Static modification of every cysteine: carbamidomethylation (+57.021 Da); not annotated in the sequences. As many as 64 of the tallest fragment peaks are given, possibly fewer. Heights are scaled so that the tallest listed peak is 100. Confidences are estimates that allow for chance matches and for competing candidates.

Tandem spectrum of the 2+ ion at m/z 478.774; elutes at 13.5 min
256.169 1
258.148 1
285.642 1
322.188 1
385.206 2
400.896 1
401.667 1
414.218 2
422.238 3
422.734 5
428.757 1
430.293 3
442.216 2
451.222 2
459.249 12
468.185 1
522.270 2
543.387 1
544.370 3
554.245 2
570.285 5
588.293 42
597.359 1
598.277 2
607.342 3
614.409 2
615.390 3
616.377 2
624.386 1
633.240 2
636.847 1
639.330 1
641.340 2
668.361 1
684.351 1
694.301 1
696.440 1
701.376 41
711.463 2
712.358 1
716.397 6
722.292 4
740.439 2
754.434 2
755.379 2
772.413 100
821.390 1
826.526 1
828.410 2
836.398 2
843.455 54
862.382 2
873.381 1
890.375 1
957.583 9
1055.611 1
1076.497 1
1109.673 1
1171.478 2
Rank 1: LAAIEHFR - secure, 99%
Intensity explained: 73%
Bond coverage: 6 of 7
Measured neutral mass: 955.533 Da
Fragment annotation:
ion	m/z
y6	772.41
y7	843.46
y4	588.29
y5	701.38
y3	459.25
y4-H2O	570.29
y6-NH3	755.38
y3-NH3	442.22
y5-NH3	684.35
y2	322.19
b3	256.17
y4-H2O++	285.64

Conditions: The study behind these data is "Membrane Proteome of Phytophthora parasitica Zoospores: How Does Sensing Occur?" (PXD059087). The sample was taken from Phytophthora nicotianae. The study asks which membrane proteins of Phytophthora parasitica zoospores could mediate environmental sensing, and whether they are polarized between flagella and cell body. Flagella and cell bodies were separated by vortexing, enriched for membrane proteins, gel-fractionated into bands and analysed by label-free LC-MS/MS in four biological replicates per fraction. Sample conditions: material: zoospore flagella membrane fraction; time: zoospore stage; medium: V8 liquid medium, then 2% water agar for 7 days, zoospores released in water; extract: membrane-enriched (Mem-PER), SDS-PAGE gel band in-gel tryptic digest. The enzyme used for digestion was trypsin. The mass spectrometer used for acquisition was timsTOF Pro.